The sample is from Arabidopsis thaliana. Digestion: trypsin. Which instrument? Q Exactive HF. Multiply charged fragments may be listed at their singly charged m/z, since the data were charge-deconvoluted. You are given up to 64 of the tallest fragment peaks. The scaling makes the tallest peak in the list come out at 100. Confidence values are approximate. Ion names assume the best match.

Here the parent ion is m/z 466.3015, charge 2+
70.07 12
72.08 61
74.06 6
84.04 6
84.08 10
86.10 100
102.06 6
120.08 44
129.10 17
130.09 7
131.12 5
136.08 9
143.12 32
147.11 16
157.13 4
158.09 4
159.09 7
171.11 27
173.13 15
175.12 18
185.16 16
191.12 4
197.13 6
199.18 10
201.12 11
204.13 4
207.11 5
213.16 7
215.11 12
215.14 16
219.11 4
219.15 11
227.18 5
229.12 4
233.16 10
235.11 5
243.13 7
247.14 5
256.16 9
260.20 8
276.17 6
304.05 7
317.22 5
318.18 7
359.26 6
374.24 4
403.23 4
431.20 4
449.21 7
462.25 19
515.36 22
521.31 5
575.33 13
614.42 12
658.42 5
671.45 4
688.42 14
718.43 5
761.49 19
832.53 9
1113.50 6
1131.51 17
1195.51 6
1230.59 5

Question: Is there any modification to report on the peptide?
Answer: Negative.

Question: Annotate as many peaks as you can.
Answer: 86.10 [immonium L/I], 72.08 [immonium V], 120.08 [immonium F], 143.12 [a2], 171.11 [b2], 515.36 [y5], 761.49 [y7], 129.10 [y1-H2O], 185.16 [VL-CO internal], 147.11 [y1], 614.42 [y6], 219.15 [FV-CO internal], 84.08 [immonium K-NH3], 832.53 [y8], 256.16 [VGV internal], 260.20 [y2], 130.09 [y1-NH3], 213.16 [VL internal], 318.18 [b3], 359.26 [y3], 247.14 [FV internal], 191.12 [AF-CO internal], 403.23 [FVGV internal], 219.11 [AF internal]

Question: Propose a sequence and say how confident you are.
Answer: VAFVGVVLK (firm)

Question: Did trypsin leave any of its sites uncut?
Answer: There are none.

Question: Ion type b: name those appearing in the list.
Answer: b2 and b3.